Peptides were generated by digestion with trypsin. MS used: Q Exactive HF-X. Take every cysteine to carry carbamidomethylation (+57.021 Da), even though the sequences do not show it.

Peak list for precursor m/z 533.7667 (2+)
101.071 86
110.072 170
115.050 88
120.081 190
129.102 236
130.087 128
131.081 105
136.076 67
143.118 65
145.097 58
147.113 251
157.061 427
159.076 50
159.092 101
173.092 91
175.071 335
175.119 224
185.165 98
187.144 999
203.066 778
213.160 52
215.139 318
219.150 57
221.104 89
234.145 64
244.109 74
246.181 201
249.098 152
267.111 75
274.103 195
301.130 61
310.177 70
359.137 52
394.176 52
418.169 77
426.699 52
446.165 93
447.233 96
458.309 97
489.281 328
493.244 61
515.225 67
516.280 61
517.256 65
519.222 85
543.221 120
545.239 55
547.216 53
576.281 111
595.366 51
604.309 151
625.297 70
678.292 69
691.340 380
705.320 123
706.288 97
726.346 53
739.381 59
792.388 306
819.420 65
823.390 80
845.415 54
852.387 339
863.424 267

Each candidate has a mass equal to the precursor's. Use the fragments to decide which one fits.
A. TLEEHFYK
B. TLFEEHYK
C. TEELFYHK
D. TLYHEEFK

TLFEEHYK (B).

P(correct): 0.90
Matched peaks: 147.113 is y1; 310.177 is y2; 447.233 is y3; 576.281 is y4; 705.320 is y5; 852.387 is y6; 426.699 is y6(2+); 215.139 is b2; 129.102 is y1-H2O; 130.087 is y1-NH3; 187.144 is a2; 543.221 is int. FEEH; 110.072 is imm H; 120.081 is imm F; 136.076 is imm Y